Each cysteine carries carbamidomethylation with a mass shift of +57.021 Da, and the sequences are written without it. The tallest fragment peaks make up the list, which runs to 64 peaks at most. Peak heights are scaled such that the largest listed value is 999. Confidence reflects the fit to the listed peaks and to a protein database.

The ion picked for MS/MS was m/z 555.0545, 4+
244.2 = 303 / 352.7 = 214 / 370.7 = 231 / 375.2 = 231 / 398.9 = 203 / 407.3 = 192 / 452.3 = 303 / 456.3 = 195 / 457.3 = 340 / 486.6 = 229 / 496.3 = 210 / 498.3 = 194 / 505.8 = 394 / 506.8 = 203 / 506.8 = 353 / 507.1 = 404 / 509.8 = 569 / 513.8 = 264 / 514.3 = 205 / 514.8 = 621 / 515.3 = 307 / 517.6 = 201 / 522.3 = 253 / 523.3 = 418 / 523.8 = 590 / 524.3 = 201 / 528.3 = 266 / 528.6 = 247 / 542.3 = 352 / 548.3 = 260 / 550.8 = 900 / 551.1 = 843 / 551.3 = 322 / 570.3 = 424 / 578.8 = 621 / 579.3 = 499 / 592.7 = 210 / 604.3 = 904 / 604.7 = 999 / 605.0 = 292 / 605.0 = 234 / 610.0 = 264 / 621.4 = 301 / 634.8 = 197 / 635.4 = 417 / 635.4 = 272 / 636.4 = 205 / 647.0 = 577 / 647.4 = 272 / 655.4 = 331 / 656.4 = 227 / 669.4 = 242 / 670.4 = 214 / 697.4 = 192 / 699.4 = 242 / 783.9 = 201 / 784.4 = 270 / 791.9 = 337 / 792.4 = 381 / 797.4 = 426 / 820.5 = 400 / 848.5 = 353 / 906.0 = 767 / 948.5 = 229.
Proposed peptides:
#1 GRKLGGSQEDQIKNAIDKLF (99%)
PTMs: none; Theoretical neutral mass: 2216.1913 Da; Error: -1.1 ppm; Explained intensity: 26%; Bond coverage: 9 of 19; Protein match: Transaldolase (TALDO1, P37837); Residues whose order the peaks leave open: G1-Q8, N14-A15, K18-F20
Peak assignments: parent-H2O++++ = 550.8; b17++ = 906.0; b10++ = 514.8; b11++ = 578.8; y5+ = 635.4; y7+ = 820.5; b16++ = 848.5; b9++ = 457.3; b15++ = 791.9; b8+ = 784.4; y4+ = 522.3; b13++ = 699.4; y8+ = 948.5; y3+ = 407.3

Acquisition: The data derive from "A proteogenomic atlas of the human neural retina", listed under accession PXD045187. Sampled organism(s): Homo sapiens. Proteins were digested with chymotrypsin. Instrument: timsTOF Pro 2. Expect fragment mass errors of up to 0.5 m/z.